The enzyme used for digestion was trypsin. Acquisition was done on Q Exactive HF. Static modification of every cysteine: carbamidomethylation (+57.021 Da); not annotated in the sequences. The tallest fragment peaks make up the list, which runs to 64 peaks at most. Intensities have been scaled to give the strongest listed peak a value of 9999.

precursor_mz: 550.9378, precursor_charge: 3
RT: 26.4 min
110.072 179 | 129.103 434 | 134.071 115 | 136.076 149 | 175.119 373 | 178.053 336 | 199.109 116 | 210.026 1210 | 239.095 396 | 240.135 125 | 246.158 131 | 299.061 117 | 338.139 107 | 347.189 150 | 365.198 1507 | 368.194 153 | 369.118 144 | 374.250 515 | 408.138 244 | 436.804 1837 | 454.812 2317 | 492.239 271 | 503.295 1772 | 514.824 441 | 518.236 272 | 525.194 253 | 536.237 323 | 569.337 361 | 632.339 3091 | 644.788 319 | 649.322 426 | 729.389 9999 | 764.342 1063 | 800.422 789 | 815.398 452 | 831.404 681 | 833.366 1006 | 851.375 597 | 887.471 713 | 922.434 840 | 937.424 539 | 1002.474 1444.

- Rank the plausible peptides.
  KYDEIDSAPEEKAR
Match confidence: 99%

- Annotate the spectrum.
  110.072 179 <unknown> | 129.103 434 <unknown> | 134.071 115 <unknown> | 136.076 149 <imm(Y)> | 175.119 373 <y1> | 178.053 336 <unknown> | 199.109 116 <unknown> | 210.026 1210 <unknown> | 239.095 396 <unknown> | 240.135 125 <unknown> | 246.158 131 <y2> | 299.061 117 <unknown> | 338.139 107 <unknown> | 347.189 150 <unknown> | 365.198 1507 <y6++> | 368.194 153 <unknown> | 369.118 144 <unknown> | 374.250 515 <y3> | 408.138 244 <internal YDE> | 436.804 1837 <unknown> | 454.812 2317 <unknown> | 492.239 271 <unknown> | 503.295 1772 <y4> | 514.824 441 <unknown> | 518.236 272 <unknown> | 525.194 253 <unknown> | 536.237 323 <b4> | 569.337 361 <unknown> | 632.339 3091 <y5> | 644.788 319 <unknown> | 649.322 426 <b5> | 729.389 9999 <y6> | 764.342 1063 <b6> | 800.422 789 <y7> | 815.398 452 <unknown> | 831.404 681 <unknown> | 833.366 1006 <b7-H2O> | 851.375 597 <b7> | 887.471 713 <y8> | 922.434 840 <unknown> | 937.424 539 <unknown> | 1002.474 1444 <y9>.

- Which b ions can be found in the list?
  b4, b5, b6 and b7.